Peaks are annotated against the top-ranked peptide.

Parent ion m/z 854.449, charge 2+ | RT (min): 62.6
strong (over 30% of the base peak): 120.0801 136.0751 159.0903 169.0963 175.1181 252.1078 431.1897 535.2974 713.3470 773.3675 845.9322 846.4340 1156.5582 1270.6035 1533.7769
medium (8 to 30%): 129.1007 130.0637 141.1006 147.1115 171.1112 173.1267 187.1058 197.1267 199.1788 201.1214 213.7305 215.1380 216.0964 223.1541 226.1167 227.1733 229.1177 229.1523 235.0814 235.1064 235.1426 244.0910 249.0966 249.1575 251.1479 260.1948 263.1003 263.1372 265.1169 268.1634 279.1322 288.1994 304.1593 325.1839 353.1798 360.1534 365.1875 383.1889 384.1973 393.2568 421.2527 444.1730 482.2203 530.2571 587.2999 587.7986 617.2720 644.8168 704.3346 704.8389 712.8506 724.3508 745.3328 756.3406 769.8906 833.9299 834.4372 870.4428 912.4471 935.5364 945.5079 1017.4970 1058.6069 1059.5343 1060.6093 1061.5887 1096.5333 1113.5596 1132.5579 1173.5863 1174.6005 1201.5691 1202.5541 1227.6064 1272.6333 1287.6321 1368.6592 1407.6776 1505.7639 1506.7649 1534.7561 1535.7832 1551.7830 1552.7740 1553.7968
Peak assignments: 175.1181 -> y1+ +R, 304.1593 -> y2+ +E, 773.3675 -> y5+ +PWW, 1173.5863 -> y8+ +PFR, 587.2999 -> y8++, 1287.6321 -> y9+ +N, 712.8506 -> y10++ +H, 171.1112 -> b2+ +VA, 421.2527 -> b4+ +IH, 535.2974 -> b5+ +N, 1533.7769 -> b12+, 756.3406 -> y5-NH3+, 912.4471 -> y6-NH3+, 530.2571 -> y7-NH3++, 1156.5582 -> y8-NH3+, 1270.6035 -> y9-NH3+, 1407.6776 -> y10-NH3+, 704.3346 -> y10-NH3++, 393.2568 -> a4+, 1505.7639 -> a12+, 845.9322 -> parent-NH3++, 870.4428 -> int PFRPWW, 120.0801 -> immonium F, 159.0903 -> immonium W, 587.7986 -> y8++ isotope, 704.8389 -> y10-NH3++ isotope, 713.3470 -> y10++ isotope, 846.4340 -> parent-NH3++ isotope, 1506.7649 -> a12+ isotope
Best candidate: VAIHNPFRPWWER
Certainty: very strong
Mods: none; Chemical formula: C82H114N24O17; Theoretical neutral mass: 1706.8794 Da; Intensity explained: 42%; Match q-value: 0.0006; Precursor neutral mass: 1706.883 Da; Termini: one end was not made by the enzyme; Residues whose order the peaks leave open: V1-A2, P6-R8, P9-W11

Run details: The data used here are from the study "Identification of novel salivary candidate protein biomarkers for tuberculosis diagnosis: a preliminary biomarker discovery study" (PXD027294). This one is from Homo sapiens. The sample: material: saliva. The proteins underwent trypsin digestion. Setup: Q Exactive, HCD.